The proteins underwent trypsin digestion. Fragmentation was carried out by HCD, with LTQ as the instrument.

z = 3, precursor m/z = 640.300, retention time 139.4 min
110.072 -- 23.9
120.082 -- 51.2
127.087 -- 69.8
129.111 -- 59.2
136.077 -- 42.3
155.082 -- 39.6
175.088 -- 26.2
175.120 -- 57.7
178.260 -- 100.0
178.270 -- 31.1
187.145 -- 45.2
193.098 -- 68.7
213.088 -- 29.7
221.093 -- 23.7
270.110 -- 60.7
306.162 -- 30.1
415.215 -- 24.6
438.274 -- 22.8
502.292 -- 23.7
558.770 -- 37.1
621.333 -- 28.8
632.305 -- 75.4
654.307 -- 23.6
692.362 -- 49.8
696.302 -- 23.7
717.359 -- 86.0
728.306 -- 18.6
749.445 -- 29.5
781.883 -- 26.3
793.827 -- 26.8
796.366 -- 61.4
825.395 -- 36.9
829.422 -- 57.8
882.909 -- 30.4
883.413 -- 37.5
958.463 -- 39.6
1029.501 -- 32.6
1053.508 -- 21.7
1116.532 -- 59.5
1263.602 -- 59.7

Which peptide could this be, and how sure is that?
GPDSEGIFSAEHAMLAMR
Estimated probability: 0.99

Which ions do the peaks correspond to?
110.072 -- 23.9 imm. H
120.082 -- 51.2 imm. F
127.087 -- 69.8 a2
129.111 -- 59.2 ?
136.077 -- 42.3 ?
155.082 -- 39.6 b2
175.088 -- 26.2 ?
175.120 -- 57.7 y1
178.260 -- 100.0 ?
178.270 -- 31.1 ?
187.145 -- 45.2 ?
193.098 -- 68.7 ?
213.088 -- 29.7 internal-PD
221.093 -- 23.7 ?
270.110 -- 60.7 b3
306.162 -- 30.1 y2
415.215 -- 24.6 y7²⁺
438.274 -- 22.8 ?
502.292 -- 23.7 ?
558.770 -- 37.1 y10²⁺
621.333 -- 28.8 ?
632.305 -- 75.4 y11²⁺
654.307 -- 23.6 ?
692.362 -- 49.8 y6
696.302 -- 23.7 ?
717.359 -- 86.0 y13²⁺
728.306 -- 18.6 ?
749.445 -- 29.5 ?
781.883 -- 26.3 y14²⁺
793.827 -- 26.8 ?
796.366 -- 61.4 ?
825.395 -- 36.9 y15²⁺
829.422 -- 57.8 y7
882.909 -- 30.4 y16²⁺
883.413 -- 37.5 y16²⁺ M+1
958.463 -- 39.6 y8
1029.501 -- 32.6 y9
1053.508 -- 21.7 ?
1116.532 -- 59.5 y10
1263.602 -- 59.7 y11

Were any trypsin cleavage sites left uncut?
Zero.